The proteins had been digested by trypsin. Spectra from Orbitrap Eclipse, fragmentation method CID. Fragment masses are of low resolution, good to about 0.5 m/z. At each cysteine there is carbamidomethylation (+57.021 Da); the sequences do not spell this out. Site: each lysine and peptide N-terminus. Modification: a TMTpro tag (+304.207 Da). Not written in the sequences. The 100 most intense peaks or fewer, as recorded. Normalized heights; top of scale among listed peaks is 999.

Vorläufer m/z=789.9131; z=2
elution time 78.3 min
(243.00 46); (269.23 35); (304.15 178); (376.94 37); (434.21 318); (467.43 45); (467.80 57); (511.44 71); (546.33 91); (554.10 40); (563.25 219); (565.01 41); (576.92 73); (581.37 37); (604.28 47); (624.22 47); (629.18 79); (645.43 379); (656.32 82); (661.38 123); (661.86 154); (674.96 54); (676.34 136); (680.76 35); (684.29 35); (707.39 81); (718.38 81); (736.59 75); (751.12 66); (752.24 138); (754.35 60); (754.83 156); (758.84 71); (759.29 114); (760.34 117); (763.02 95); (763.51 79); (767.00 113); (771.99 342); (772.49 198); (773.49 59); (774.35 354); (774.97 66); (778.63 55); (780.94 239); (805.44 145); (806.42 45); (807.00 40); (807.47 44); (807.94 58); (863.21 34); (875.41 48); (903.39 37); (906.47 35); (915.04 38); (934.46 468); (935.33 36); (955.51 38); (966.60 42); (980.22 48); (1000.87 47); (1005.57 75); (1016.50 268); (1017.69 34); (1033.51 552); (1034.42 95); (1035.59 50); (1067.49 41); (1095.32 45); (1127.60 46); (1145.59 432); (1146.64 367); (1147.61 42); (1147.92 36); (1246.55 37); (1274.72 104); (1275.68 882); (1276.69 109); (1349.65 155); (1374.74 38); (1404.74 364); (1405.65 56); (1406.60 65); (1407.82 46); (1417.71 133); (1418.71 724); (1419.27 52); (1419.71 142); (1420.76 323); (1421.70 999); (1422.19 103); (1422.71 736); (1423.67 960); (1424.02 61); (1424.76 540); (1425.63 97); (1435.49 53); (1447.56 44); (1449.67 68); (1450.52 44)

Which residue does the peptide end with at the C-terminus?
Residue: arginine (R).

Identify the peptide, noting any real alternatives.
EELEEVLEER (0.99)

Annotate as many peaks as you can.
304.15: y2 +ER; 546.33: y4 +LE; 645.43: y5 +V; 774.35: y6 +E; 903.39: y7 +E; 1016.50: y8 +L; 1145.59: y9 +E; 434.21: b1 +E; 563.25: b2 +E; 676.34: b3 +L; 805.44: b4 +E; 934.46: b5 +E; 1033.51: b6 +V; 1275.68: b8 +LE; 1404.74: b9 +E; 1127.60: y9-H2O; 906.47: a5; 1005.57: a6; 780.94: prec-H2O^2; 806.42: b4 M+1; 935.33: b5 M+1; 1017.69: y8 M+1; 1034.42: b6 M+1; 1276.69: b8 M+1; 1405.65: b9 M+1

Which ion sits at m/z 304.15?
The signal at m/z 304.15 is annotated y2: the last 2 residues (ER), charge 1+.

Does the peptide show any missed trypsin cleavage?
No, none.

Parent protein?
RNA polymerase-binding protein RbpA (rbpA, A0A291Q373), residues 93 to 102.